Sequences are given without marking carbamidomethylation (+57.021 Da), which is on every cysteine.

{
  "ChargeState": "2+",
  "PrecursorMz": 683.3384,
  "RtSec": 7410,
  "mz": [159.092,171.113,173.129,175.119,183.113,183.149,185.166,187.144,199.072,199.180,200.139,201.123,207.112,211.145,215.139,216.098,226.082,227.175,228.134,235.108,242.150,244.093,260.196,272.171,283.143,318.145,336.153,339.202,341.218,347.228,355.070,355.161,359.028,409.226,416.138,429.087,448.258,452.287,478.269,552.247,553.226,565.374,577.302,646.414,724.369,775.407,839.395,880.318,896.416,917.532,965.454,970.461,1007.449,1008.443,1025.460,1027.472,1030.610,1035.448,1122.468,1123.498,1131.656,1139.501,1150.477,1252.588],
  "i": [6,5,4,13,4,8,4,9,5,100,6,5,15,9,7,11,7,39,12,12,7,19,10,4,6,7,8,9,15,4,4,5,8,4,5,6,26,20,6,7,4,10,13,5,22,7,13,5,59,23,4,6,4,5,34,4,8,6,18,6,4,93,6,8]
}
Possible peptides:
  LLNEGDFEGMIK (confidence 99%)
Chemical formula: C60H96N14O20S; Calculated mass: 1364.6646 Da; Cleavages seen: 9 of 11; Protein match: Uncharacterized protein aq_1570 (aq_1570, O67514); Position in protein: 65-76
Peak identities: 260.196 -> y2; 448.258 -> y4; 577.302 -> y5; 724.369 -> y6; 839.395 -> y7; 896.416 -> y8; 1025.460 -> y9; 1139.501 -> y10; 1252.588 -> y11; 227.175 -> b2; 341.218 -> b3; 1007.449 -> y9-H2O; 1122.468 -> y10-NH3; 199.180 -> a2; 200.139 -> internal-LN-CO; 216.098 -> internal-NE-CO; 226.082 -> internal-NE-H2O; 228.134 -> internal-LN; 244.093 -> internal-NE; 416.138 -> internal-NEGD

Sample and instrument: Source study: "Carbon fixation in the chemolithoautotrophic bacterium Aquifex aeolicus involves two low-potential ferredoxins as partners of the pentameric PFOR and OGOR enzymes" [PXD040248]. Organism of origin: Aquifex aeolicus. Sample details: strain: VF5; material: cells; medium: SME mineral medium with thiosulfate under H2/CO2; time: late exponential phase; extract: total protein extract (5% SDS), S-Trap digestion. Enzyme: trypsin. Mass spectrometer: Q Exactive. Fragmentation method: HCD.